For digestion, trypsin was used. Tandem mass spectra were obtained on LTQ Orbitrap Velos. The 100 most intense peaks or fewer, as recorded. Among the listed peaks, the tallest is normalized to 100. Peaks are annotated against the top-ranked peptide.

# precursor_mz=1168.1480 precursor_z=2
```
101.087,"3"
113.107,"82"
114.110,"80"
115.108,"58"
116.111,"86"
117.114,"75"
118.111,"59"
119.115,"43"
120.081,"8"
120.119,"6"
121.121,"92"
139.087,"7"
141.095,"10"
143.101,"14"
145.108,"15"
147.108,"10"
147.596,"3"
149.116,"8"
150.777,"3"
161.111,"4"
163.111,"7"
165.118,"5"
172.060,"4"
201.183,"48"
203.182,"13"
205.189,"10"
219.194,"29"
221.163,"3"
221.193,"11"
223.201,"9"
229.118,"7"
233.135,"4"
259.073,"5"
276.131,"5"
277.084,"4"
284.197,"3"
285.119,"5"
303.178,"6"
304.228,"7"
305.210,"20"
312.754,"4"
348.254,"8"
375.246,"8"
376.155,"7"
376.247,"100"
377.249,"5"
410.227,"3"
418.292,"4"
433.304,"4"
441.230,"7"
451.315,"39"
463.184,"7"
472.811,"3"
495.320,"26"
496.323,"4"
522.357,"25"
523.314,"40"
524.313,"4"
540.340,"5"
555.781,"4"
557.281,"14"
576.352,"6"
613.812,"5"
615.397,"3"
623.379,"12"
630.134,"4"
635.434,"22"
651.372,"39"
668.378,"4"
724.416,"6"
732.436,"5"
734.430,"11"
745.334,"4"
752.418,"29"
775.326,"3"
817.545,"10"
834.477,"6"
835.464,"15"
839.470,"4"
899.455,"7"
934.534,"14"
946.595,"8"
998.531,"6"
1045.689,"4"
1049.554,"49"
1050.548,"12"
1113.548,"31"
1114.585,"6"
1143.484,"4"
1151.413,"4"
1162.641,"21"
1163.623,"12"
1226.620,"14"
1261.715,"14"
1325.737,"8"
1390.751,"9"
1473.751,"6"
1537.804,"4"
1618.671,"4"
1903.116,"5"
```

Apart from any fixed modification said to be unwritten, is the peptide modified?
Yes, the peptide bears an iTRAQ 8-plex tag on the N-terminus, oxidation on M5, oxidation on M11 and an iTRAQ 8-plex tag on K15.

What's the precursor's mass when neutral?
2334.281 Da, where the mass equals 2 times (m/z − 1.00728).

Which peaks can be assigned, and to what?
113.107 tag reporter, 114.110 tag reporter, 115.108 tag reporter, 116.111 tag reporter, 117.114 tag reporter, 118.111 tag reporter, 119.115 tag reporter, 120.119 tag reporter, 121.121 tag reporter, 284.197 int(VLA), 305.210 intact tag, 348.254 a1+, 376.247 b1+, 377.249 b1+ isotope, 433.304 y1-H2O+, 451.315 y1+, 463.184 int(TM[Oxidation]VD), 495.320 a2+, 496.323 a2+ isotope, 522.357 y2+, 523.314 b2+, 524.313 b2+ isotope, 623.379 a3+, 635.434 y3+, 651.372 b3+, 752.418 b4+, 899.455 b5+, 1049.554 b7-CH4SO+, 1050.548 b7-CH4SO+ isotope, 1113.548 b7+, 1226.620 b8+, 1390.751 b10-CH4SO+

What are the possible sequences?
[iTRAQ8plex]-AFQTM[Oxidation]VDLVEM[Oxidation]VLAK[iTRAQ8plex]
Certainty: 0.99

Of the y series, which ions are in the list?
y1, y2 and y3.

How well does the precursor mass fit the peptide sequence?
Calc. m/z 1168.1467, error +1.1 ppm.

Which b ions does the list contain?
b1, b2, b3, b4, b5, b7 and b8.